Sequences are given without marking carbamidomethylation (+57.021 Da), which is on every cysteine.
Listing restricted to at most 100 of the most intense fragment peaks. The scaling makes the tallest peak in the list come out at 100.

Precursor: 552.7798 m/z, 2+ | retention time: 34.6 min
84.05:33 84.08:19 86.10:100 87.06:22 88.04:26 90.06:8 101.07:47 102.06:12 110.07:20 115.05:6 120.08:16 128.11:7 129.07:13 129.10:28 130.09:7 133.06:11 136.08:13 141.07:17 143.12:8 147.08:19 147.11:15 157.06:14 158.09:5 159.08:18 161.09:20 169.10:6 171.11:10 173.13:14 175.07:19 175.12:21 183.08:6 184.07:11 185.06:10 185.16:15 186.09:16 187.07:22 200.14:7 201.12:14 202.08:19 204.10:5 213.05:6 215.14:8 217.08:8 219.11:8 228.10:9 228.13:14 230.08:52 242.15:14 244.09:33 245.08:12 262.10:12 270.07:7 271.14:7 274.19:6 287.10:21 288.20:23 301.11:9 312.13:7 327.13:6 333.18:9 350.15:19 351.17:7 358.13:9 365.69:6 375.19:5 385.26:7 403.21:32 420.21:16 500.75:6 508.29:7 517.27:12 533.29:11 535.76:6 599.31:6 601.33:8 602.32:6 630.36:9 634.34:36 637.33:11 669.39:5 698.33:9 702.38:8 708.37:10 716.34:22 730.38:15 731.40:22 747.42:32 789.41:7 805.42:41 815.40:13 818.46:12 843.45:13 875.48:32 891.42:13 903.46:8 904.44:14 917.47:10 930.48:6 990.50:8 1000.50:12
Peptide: NDGALTLSGEK - very high
Mods: none
Molecular formula: C45H77N13O19
Calculated monoisotopic mass: 1103.5459 Da
Explained intensity: 39%
Precursor neutral mass: 1103.545 Da
Order not shown by the fragments: G9-E10
Peak labels: 84.05 immonium E-H2O, 84.08 immonium K-NH3, 86.10 immonium L/I, 87.06 a1, 88.04 immonium D, 102.06 immonium E, 129.10 y1-H2O, 130.09 y1-NH3, 147.11 y1, 202.08 a2, 213.05 b2-NH3, 230.08 b2, 242.15 internal GAL, 244.09 internal DGA, 270.07 b3-NH3, 287.10 b3, 333.18 y3, 358.13 b4, 420.21 y4, 533.29 y5, 634.34 y6, 747.42 y7, 818.46 y8, 875.48 y9, 990.50 y10

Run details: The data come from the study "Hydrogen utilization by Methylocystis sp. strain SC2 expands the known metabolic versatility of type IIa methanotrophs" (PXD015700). The sample was sourced from Methylocystis hydrogenophila. The sample: strain: SC2; material: cells. Proteolysis: trypsin. The data come from Q Exactive.